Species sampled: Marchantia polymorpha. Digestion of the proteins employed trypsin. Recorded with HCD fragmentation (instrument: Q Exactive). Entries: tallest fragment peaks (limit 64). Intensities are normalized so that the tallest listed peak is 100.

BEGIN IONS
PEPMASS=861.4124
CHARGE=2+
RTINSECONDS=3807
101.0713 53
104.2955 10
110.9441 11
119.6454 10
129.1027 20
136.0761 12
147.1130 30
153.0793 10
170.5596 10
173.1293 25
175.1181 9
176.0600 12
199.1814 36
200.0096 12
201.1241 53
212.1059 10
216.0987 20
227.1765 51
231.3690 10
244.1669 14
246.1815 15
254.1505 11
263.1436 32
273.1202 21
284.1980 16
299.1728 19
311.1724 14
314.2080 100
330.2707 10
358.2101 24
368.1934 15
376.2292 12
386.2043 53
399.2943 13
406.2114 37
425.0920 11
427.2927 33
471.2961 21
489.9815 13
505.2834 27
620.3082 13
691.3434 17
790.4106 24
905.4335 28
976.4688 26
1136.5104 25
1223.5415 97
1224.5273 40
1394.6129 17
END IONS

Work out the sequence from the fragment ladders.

Neutral mass 1720.810 Da (precursor m/z 861.4124, 2+).

The y series goes from the C-terminus, and its starting value is water plus a proton (19.018):
y1 147.1130: +128.0952 = K
y2 246.1815: +99.0685 = V
y3 406.2114: +160.0299 = C(+57.02)
y4 505.2834: +99.0720 = V
y5 620.3082: +115.0248 = D
y6 691.3434: +71.0352 = A
y7 790.4106: +99.0672 = V
y8 905.4335: +115.0229 = D
y9 976.4688: +71.0353 = A
y10 1136.5104: +160.0416 = C(+57.02)
y11 1223.5415: +87.0311 = S
Subtracting the last y ion from MH+: 498.28 = a gap of unknown composition

Series: b; read from: N-terminus; start: a proton (1.007):
b2 201.1241: +200.1168 = a gap that fits L/I + S, or T + V (order open)
b4 386.2043: +185.0802 = a gap that fits A + N, or G + Q (order open)

Given the precursor mass, the b ion at 386.2043 and the y ion at 1223.5415 break bonds that are 113.08 apart: L/I

So far the sequence reads (200.1168 Da)(185.0802 Da)LSC(cam)ADVADVC(cam)VK, with masses in place of the unread parts. L = Leu or Ile.

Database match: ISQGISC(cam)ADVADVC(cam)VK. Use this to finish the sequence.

The gap of 200.1168 is IS, calculated 200.116.
The gap of 185.0802 is QG, calculated 185.080.
Whole peptide: calculated 1720.812 Da, measured 1720.810.

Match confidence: confident
Peak labels: y(1) = 147.1130, y(2) = 246.1815, y(3) = 406.2114, y(4) = 505.2834, y(5) = 620.3082, y(6) = 691.3434, y(7) = 790.4106, y(8) = 905.4335, y(9) = 976.4688, y(10) = 1136.5104, y(11) = 1223.5415, b(2) = 201.1241, b(4) = 386.2043, y(1)-H2O = 129.1027, b(3)-H2O = 311.1724, b(4)-H2O = 368.1934, a(2) = 173.1293, a(4) = 358.2101, internal-SQ = 216.0987, internal-SQG = 273.1202, internal-QGI = 299.1728, Q immonium = 101.0713